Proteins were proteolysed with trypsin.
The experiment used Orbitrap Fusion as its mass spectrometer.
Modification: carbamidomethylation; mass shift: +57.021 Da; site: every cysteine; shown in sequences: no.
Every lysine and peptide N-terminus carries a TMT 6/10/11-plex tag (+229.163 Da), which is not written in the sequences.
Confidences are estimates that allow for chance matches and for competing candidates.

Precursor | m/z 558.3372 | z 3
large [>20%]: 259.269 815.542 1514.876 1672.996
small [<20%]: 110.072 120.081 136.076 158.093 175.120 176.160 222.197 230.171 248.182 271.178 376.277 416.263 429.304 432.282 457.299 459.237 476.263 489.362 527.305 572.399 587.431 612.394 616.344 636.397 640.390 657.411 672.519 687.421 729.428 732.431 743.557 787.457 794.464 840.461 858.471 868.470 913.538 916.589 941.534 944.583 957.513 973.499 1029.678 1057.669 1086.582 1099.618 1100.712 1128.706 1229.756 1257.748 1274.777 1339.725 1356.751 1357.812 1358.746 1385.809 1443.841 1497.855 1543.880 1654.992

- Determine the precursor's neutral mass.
  It comes to 1671.990 Da, via (m/z − 1.00728) × 3.

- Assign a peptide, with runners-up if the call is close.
  KLDEIAEQLR
Posterior probability: 0.99
Close rivals: none found

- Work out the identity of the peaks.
  158.093 -> y1-NH3, 175.120 -> y1, 230.171 -> cleaved tag, 271.178 -> y2-NH3, 416.263 -> y3, 587.431 -> b1, 616.344 -> y5, 672.519 -> a2, 729.428 -> y6, 815.542 -> b3, 840.461 -> y7-H2O, 858.471 -> y7, 916.589 -> a4, 944.583 -> b4, 973.499 -> y8, 1029.678 -> a5, 1057.669 -> b5, 1086.582 -> y9, 1100.712 -> a6, 1128.706 -> b6, 1229.756 -> a7, 1257.748 -> b7, 1357.812 -> a8, 1385.809 -> b8, 1672.996 -> p

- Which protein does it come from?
  Probable cell division protein WhiA (whiA, O06975), residues 299 to 308.